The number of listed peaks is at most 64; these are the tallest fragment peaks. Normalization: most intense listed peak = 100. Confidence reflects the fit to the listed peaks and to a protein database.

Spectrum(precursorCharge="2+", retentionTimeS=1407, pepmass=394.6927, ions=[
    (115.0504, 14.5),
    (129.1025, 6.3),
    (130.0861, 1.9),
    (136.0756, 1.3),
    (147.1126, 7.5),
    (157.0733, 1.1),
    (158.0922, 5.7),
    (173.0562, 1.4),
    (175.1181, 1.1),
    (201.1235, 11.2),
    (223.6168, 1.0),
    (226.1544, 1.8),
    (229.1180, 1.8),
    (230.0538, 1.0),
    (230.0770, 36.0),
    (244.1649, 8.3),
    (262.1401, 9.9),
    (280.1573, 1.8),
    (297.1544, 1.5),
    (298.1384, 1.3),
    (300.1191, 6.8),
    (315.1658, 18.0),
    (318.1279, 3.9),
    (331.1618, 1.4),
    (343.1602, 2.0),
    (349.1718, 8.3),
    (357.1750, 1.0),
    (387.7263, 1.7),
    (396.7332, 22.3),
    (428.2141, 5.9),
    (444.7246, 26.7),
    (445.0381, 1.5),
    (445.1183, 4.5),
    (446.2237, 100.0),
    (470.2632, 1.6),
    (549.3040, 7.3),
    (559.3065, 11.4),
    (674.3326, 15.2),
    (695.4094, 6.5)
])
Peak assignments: {"147.1126": "y(1)", "262.1401": "y(2)", "349.1718": "y(3)", "446.2237": "y(4)", "223.6168": "y(4)^2+", "559.3065": "y(5)", "280.1573": "y(5)^2+", "674.3326": "y(6)", "115.0504": "b(2)", "230.0770": "b(3)", "343.1602": "b(4)", "129.1025": "y(1)-H2O", "130.0861": "y(1)-NH3", "331.1618": "y(3)-H2O", "428.2141": "y(4)-H2O", "357.1750": "y(7)-H2O^2+", "315.1658": "a(4)", "173.0562": "int GD", "201.1235": "int DL-CO", "229.1180": "int DL", "300.1191": "int PSD"}
First choice: GGDLPSDK
Confidence in the match: confident, 99%
Elemental formula: C32H53N9O14
Matched intensity: 73%
Cleavages seen: 6 of 7
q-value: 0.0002
Protein: Neurofascin (Nfasc, P97685)
Protein positions: 284-291
Neutral mass: 787.371 Da
Order not shown by the fragments: none

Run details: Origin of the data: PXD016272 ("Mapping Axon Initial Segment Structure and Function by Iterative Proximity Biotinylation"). The sample was taken from Rattus norvegicus. Sample conditions: strain: Sprague-Dawley; material: primary hippocampal neurons; extract: streptavidin pull-down of biotinylated proteins. Enzyme: trypsin. Spectra were acquired by HCD fragmentation.